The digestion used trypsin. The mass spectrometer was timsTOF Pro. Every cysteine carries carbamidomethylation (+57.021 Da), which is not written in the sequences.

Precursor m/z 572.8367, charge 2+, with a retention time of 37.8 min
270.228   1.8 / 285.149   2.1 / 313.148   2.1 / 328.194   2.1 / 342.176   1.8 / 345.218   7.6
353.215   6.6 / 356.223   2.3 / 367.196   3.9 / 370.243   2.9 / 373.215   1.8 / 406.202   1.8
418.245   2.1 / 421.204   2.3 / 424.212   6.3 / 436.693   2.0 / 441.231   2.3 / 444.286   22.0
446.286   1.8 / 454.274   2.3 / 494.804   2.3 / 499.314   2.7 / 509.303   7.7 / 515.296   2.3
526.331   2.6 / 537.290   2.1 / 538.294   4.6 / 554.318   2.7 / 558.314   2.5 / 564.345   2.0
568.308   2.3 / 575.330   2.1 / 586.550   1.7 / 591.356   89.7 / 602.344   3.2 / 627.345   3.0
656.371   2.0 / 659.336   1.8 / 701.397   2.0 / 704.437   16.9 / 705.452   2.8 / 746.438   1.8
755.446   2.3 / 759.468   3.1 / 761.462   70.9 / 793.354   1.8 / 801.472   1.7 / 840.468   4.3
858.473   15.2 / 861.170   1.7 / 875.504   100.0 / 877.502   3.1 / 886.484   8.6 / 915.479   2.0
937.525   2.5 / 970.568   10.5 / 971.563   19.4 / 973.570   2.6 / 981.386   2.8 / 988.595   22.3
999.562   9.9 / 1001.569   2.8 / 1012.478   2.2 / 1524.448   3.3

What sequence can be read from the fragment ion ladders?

The precursor's neutral mass is 1143.659 Da, given m/z 572.8367 and charge 2+.

y ladder from the C-terminus, baseline water + proton = 19.018:
y ion 345.218: +326.200 = a gap (residues unknown)
y ion 444.286: +99.068 = V
y ion 591.356: +147.070 = F
y ion 704.437: +113.081 = L/I
y ion 761.462: +57.025 = G
y ion 875.504: +114.042 = N
y ion 988.595: +113.091 = L/I
What is left from the last y ion to MH+: 156.07 = a gap consistent with G + V

Here is the b series, read from the N-terminus and starting from a proton (1.007):
b ion 554.318: +553.311 = a gap (residues unknown)
b ion 701.397: +147.079 = F
b ion 970.568: +269.171 = a gap consistent with L/I + R
Difference between MH+ less water and the last b ion: 156.09 = R

The complement of y 345.218 lies 170.11 from b 970.568: a gap consistent with A + V, or G + L/I

Reading, N- to C-terminus: <156.07>LNGLFV<170.11>R (unresolved stretches are given as masses). L is written for L/I.

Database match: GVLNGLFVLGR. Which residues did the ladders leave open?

156.07: GV, 156.090 by calculation
170.11: LG, 170.106 by calculation
Its calculated mass is 1143.676 Da, and the precursor gives 1143.659.

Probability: 0.99
Peak annotations: y3 at 345.22 | y4 at 444.29 | y5 at 591.36 | y6 at 704.44 | y7 at 761.46 | y8 at 875.50 | y9 at 988.60 | y9^2 at 494.80 | b6 at 554.32 | b7 at 701.40 | b10 at 970.57 | y3-NH3 at 328.19 | y8-NH3 at 858.47 | y9-NH3 at 971.56 | b4-NH3 at 367.20 | b5-NH3 at 424.21 | b6-NH3 at 537.29 | a6 at 526.33